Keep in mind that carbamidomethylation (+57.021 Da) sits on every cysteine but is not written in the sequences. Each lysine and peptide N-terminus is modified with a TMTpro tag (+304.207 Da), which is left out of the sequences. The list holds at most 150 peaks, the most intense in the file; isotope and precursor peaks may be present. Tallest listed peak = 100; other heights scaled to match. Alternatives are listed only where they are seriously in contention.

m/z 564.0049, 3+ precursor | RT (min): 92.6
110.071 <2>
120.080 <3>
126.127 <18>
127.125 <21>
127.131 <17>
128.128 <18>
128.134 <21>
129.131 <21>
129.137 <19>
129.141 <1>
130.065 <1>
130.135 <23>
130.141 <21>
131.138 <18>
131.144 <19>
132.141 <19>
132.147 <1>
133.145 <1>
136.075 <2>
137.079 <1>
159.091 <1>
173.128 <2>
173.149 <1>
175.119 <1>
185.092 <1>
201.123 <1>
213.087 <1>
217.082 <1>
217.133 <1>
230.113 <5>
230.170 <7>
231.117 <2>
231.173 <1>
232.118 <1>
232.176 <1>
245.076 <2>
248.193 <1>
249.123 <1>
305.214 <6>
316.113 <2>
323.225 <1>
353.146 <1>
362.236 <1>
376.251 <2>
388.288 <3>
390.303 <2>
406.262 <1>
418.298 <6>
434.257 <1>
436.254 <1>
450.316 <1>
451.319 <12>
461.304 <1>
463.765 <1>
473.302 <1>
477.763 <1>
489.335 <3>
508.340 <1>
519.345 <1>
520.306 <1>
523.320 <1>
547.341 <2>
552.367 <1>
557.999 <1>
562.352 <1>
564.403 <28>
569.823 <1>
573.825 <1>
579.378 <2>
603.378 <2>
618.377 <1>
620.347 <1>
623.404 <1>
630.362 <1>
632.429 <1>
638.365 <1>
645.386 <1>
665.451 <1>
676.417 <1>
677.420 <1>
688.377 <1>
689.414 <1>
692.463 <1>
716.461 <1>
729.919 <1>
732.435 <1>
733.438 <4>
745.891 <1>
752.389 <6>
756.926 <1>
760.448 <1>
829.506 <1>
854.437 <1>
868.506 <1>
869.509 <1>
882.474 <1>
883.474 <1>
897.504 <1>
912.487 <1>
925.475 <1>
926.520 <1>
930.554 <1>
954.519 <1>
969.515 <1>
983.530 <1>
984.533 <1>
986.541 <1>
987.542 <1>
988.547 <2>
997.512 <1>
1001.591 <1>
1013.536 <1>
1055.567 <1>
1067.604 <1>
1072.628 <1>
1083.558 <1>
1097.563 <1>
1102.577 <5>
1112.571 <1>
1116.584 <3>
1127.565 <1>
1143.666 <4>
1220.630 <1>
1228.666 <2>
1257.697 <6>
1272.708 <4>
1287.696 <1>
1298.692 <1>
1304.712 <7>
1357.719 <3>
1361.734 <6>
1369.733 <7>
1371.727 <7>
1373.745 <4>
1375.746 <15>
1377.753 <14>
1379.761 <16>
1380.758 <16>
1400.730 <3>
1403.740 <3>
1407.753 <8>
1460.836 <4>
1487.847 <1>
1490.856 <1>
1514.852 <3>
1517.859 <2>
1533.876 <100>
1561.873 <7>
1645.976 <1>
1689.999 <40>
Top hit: unidentified

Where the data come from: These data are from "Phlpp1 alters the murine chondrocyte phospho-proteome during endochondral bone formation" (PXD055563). In terms of species, the sample is from Mus musculus. Sample details: material: chondrocytes; extract: total protein (unenriched); fraction: 01. Digestion protease: trypsin. The instrument was Orbitrap Fusion Lumos.